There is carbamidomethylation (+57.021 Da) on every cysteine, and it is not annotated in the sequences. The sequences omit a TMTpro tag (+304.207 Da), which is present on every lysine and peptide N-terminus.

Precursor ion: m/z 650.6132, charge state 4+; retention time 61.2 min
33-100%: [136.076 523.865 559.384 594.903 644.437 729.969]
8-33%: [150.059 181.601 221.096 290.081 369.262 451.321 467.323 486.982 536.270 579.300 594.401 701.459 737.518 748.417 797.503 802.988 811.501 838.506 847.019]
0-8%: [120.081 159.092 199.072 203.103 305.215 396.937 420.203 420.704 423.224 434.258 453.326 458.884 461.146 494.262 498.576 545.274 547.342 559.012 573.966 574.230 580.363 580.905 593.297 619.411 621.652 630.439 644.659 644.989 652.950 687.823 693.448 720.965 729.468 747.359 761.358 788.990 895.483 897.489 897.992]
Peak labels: 150.059: y1 | 221.096: y2 | 737.518: b1 | 369.262: b1^2+ | 467.323: b3^2+ | 523.865: b4^2+ | 559.384: b5^2+ | 594.903: b6^2+ | 644.437: b7^2+ | 701.459: b8^2+ | 729.969: b9^2+ | 811.501: b10^2+ | 847.019: b11^2+ | 720.965: b9-H2O^2+ | 802.988: b10-NH3^2+ | 838.506: b11-NH3^2+ | 290.081: int CE | 136.076: imm. Y | 305.215: whole tag
Assignment: KPVIAAVNGYALGGGCELAM
Assignment confidence: 99%
Mods: only the fixed ones
Mass error: +3.0 ppm
Matched intensity: 64%
Bond coverage: 12 of 19
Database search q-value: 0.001
Peptide ends: one end was not made by the enzyme

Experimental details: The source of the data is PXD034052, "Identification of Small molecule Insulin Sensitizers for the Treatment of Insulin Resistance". The sample derives from Mus musculus. Reduction, alkylation, SP3 cleanup, trypsin/Lys-C digestion, TMTpro-16plex labelling, pooling, basic pH reverse-phase fractionation (24 fractions, 12 analysed), stage-tip desalting, LC-MS/MS on Orbitrap Eclipse. Recorded for this sample: multiplex: pooled TMTpro-16plex channels of mixed experimental conditions. The protein sample was treated with trypsin for digestion. Spectra were acquired by HCD fragmentation; the instrument was Orbitrap Eclipse.